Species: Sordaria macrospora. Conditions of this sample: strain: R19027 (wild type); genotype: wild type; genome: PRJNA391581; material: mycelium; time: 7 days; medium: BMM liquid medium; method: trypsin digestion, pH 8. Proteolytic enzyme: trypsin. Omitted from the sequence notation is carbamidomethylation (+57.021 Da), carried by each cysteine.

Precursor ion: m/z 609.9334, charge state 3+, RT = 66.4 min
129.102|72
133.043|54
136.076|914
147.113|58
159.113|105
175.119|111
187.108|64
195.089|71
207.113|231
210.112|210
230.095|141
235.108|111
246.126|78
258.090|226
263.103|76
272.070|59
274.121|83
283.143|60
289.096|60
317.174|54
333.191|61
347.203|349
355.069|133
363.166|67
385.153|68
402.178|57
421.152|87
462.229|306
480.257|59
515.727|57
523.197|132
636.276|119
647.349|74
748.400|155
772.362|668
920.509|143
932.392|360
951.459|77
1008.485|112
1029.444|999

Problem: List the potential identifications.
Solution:
#1 SFQCLYPCYFDATR (99%)

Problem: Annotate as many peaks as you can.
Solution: 133.043 [immonium C(cam)], 136.076 [immonium Y], 175.119 [y(1)], 207.113 [a(2)], 230.095 [int(PC-28)], 235.108 [b(2)], 246.126 [int(CL-28)], 258.090 [int(PC)], 263.103 [int(FD)], 274.121 [int(CL)], 289.096 [int(QC)], 347.203 [y(3)], 363.166 [b(3)], 402.178 [int(QCL)], 421.152 [int(YPC)], 462.229 [y(4)], 523.197 [b(4)], 636.276 [b(5)], 772.362 [y(6)], 932.392 [y(7)], 1029.444 [y(8)]